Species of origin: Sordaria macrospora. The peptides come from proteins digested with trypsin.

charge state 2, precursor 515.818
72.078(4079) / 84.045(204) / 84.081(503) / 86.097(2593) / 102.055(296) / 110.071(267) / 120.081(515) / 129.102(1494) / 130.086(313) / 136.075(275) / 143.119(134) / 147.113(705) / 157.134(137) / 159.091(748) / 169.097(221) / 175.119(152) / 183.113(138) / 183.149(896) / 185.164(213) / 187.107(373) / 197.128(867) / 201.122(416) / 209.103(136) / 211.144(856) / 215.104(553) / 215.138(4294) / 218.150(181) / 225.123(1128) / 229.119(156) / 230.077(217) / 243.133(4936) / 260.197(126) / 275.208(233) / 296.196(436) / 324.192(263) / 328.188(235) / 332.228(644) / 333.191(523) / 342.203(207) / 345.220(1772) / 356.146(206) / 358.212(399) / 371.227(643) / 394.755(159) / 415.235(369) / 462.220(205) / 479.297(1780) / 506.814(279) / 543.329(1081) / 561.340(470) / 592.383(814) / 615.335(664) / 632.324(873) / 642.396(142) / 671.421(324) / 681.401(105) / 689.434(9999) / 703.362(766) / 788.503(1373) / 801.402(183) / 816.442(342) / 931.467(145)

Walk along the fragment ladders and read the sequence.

Precursor neutral mass is 1029.621 Da (m/z 515.818, charge state 2+).

Starting from water plus a proton (19.018), the y series reads from the C-terminus:
y1 147.113: +128.095 = K
y2 275.208: +128.095 = K
y3 332.228: +57.020 = G
y4 479.297: +147.069 = F
y5 592.383: +113.086 = L/I
y6 689.434: +97.051 = P
y7 788.503: +99.069 = V
Subtracting the last y ion from MH+: 242.13 = possibly E + L/I, or K + N (order not shown)

Beginning at a proton (1.007), read the b ions from the N-terminus:
b2 243.133: +242.126 = possibly E + L/I, or K + N (order not shown)
b3 342.203: +99.070 = V

Reading, N- to C-terminus: <242.126>VPLFGKK (unresolved stretches are given as masses). Leu and Ile weigh the same, so both are written L.

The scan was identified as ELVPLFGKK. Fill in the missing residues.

The gap of 242.126 is EL, calculated 242.127.
Calculated mass 1029.622 Da; observed 1029.621 Da.

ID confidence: very high
Assignments:
84.045  imm. E-H2O
84.081  imm. K-NH3
86.097  imm. L/I
102.055  a1
120.081  imm. F
129.102  y1-H2O
130.086  y1-NH3
147.113  y1
183.149  internal PL-CO
197.128  internal VP
211.144  internal PL
215.138  a2
225.123  b2-H2O
243.133  b2
275.208  y2
324.192  b3-H2O
332.228  y3
333.191  internal FGK
342.203  b3
345.220  y6++
358.212  internal PLF
394.755  y7++
415.235  internal PLFG
479.297  y4
506.814  prec-H2O++
543.329  internal PLFGK
592.383  y5
681.401  b6-H2O
689.434  y6
788.503  y7